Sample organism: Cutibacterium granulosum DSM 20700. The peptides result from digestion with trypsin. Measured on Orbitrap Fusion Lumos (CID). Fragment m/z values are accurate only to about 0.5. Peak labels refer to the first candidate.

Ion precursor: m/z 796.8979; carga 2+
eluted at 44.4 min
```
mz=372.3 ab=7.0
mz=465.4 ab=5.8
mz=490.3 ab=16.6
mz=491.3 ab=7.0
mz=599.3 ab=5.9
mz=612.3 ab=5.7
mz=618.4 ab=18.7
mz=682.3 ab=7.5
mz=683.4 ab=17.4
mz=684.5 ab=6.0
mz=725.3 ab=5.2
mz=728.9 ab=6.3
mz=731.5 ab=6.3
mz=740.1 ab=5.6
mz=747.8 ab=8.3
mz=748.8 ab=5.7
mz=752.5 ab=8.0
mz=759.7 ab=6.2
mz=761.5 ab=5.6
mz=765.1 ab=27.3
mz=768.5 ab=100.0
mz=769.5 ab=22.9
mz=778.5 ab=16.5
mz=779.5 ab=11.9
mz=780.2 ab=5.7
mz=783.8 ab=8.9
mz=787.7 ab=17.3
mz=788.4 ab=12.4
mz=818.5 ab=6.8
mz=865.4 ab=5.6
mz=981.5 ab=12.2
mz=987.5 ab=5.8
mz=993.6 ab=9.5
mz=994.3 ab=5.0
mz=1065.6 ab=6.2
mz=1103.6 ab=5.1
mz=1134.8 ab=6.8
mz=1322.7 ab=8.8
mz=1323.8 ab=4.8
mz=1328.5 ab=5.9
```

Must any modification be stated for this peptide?
Yes. What should be reported: oxidation on M5.

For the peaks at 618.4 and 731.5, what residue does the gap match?
Gap: 113.1 | Match: leucine or isoleucine (L/I) | Residue mass: 113.1

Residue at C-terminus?
Arginine [R].

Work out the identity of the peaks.
490.3 is y4, 618.4 is y6, 731.5 is y7, 818.5 is y8, 981.5 is y9, 747.8 is y13 2+, 465.4 is b4, 612.3 is b5, 1103.6 is b10, 787.7 is precursor-H2O 2+

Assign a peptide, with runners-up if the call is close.
1. VIDHM(ox)YSIGAPFAR, very strong, 99%

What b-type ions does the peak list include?
b4, b5 and b10.

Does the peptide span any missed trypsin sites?
Missed sites: 0.

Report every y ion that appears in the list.
y4, y6, y7, y8, y9 and y13.